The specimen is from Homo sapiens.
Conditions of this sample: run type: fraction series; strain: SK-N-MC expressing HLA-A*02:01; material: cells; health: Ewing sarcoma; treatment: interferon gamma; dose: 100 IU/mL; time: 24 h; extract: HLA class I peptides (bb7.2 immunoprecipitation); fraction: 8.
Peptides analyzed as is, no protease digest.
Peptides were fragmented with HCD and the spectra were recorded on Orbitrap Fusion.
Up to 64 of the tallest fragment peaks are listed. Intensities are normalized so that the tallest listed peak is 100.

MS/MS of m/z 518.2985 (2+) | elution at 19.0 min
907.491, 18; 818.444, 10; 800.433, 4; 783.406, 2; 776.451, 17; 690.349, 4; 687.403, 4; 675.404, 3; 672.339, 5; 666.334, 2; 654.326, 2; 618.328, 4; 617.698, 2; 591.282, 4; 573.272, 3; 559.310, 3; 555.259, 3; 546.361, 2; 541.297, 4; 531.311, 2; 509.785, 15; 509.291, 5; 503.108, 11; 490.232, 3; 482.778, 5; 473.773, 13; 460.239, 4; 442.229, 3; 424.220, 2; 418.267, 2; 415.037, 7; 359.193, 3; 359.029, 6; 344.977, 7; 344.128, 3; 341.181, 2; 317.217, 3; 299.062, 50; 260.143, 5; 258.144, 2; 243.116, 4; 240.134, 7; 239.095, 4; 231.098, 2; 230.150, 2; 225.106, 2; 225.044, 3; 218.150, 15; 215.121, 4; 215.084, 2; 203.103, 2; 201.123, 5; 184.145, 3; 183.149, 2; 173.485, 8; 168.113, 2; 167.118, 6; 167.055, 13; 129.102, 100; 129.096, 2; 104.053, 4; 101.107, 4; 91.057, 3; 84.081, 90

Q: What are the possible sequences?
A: KMTEKTVKA
Match confidence: firm, 99%

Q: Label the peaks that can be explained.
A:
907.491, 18 y8; 818.444, 10 b7; 800.433, 4 b7-18; 783.406, 2 ?; 776.451, 17 y7; 690.349, 4 ?; 687.403, 4 ?; 675.404, 3 y6; 672.339, 5 ?; 666.334, 2 ?; 654.326, 2 ?; 618.328, 4 b5; 617.698, 2 ?; 591.282, 4 ?; 573.272, 3 ?; 559.310, 3 ?; 555.259, 3 ?; 546.361, 2 y5; 541.297, 4 ?; 531.311, 2 ?; 509.785, 15 precursor-17^2; 509.291, 5 precursor-18^2; 503.108, 11 ?; 490.232, 3 b4; 482.778, 5 ?; 473.773, 13 b8^2; 460.239, 4 TEKT internal; 442.229, 3 ?; 424.220, 2 ?; 418.267, 2 y4; 415.037, 7 ?; 359.193, 3 TEK internal; 359.029, 6 ?; 344.977, 7 ?; 344.128, 3 ?; 341.181, 2 TEK-18 internal; 317.217, 3 y3; 299.062, 50 ?; 260.143, 5 b2; 258.144, 2 ?; 243.116, 4 b2-17; 240.134, 7 ?; 239.095, 4 ?; 231.098, 2 ?; 230.150, 2 ?; 225.106, 2 ?; 225.044, 3 ?; 218.150, 15 y2; 215.121, 4 ?; 215.084, 2 ?; 203.103, 2 ?; 201.123, 5 y2-17; 184.145, 3 ?; 183.149, 2 ?; 173.485, 8 ?; 168.113, 2 ?; 167.118, 6 ?; 167.055, 13 ?; 129.102, 100 ?; 129.096, 2 ?; 104.053, 4 imm. M; 101.107, 4 a1; 91.057, 3 ?; 84.081, 90 imm. K-17

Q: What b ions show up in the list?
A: b2, b4, b5, b7 and b8.

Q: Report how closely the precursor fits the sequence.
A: The error is +2.9 ppm relative to the theoretical m/z of 518.2970.

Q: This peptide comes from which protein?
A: Securin (PTTG1, O95997), residues 92 to 100; number of other genes with the same peptide: 1.